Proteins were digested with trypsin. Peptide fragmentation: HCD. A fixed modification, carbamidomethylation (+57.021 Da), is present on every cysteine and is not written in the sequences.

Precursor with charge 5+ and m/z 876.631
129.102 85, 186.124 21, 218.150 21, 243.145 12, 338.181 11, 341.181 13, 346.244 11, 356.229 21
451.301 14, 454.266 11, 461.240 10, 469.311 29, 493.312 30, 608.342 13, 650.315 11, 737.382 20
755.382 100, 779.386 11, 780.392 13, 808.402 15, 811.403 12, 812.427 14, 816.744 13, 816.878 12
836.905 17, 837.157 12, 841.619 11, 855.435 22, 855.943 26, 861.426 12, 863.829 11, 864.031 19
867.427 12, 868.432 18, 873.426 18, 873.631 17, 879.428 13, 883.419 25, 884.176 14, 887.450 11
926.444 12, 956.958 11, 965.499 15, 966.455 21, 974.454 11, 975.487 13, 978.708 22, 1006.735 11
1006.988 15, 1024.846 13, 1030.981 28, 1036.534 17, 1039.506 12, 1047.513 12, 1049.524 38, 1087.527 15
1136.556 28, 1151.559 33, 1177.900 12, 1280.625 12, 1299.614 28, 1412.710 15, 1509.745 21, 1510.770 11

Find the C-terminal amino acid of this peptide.
Lysine [K].

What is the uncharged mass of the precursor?
Neutral mass: 4378.119 Da; formula: (m/z − 1.00728) × 5.

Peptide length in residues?
38 amino acid residues.

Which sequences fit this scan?
LGGKLSSEDKETM[Oxidation]EKAVEEKIEWLESHQDADIEDFKAK
Probability: 99%

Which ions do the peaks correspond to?
129.102,y1-18
218.150,y2
243.145,int GGK
346.244,y3
356.229,b4
451.301,b5-18
469.311,b5
493.312,y4
608.342,y5
650.315,b18^3
737.382,y6
755.382,b8-17
816.744,b22^3
816.878,y14^2
863.829,p-64^5
864.031,p-64^5 M+1
873.426,y15^2
887.450,b9
965.499,y8
966.455,y16^2
1030.981,y17^2
1036.534,y9
1039.506,b19^2
1087.527,y18^2
1151.559,y10
1280.625,y21^2

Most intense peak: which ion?
m/z 755.382, ion b8-17, the first 8 residues (LGGKLSSE), charge 1+ after loss of ammonia.

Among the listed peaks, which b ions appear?
b4, b5, b9, b18, b19 and b22.

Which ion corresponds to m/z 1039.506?
Ion: b19^2. m/z: 1039.506. Corresponds to the first 19 residues (LGGKLSSEDKETMEKAVEE), charge 2+.